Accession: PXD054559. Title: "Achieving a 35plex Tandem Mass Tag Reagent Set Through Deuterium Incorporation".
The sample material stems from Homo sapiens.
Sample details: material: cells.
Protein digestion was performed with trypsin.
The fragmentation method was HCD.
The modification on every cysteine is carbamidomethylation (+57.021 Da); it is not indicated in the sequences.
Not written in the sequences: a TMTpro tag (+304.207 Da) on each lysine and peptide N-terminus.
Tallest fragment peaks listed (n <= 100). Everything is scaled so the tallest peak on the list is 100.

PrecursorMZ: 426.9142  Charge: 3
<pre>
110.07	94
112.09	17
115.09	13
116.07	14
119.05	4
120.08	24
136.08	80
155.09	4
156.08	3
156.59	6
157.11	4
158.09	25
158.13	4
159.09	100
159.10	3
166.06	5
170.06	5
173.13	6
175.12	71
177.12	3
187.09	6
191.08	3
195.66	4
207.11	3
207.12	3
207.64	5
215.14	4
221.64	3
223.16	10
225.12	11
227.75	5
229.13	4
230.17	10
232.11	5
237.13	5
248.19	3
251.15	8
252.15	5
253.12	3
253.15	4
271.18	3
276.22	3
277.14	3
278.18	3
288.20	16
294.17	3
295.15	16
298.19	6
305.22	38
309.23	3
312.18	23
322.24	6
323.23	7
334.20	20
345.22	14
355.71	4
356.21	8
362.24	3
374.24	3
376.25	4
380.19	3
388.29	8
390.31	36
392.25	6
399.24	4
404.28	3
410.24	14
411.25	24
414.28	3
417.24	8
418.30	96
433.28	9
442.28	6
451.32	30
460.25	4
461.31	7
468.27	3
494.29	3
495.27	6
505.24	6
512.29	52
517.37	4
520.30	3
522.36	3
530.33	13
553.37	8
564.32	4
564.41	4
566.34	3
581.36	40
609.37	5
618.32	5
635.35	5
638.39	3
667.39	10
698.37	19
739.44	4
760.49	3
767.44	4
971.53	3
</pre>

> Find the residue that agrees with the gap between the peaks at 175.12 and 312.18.
With a residue mass of 137.06, histidine (H) matches the gap of 137.06.

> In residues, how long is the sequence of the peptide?
7 residues in total.

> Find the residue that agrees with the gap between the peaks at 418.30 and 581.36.
Gap: 163.06 | Match: tyrosine (Y) | Residue mass: 163.06

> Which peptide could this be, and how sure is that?
IYWTVHR (99%)

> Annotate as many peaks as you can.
{"H immonium": 110.07, "R-NH3 immonium": 112.09, "Y immonium": 136.08, "y2 2+": 156.59, "y1-H2O": 157.11, "y1-NH3": 158.09, "W immonium": 159.09, "y1": 175.12, "int VH": 237.13, "y2-H2O": 294.17, "y2-NH3": 295.15, "tag ion": 305.22, "y2": 312.18, "a1": 390.31, "y3": 411.25, "b1": 418.30, "y4-H2O": 494.29, "y4-NH3": 495.27, "y4": 512.29, "a2": 553.37, "b2": 581.36, "y5": 698.37, "a3": 739.44, "b3": 767.44}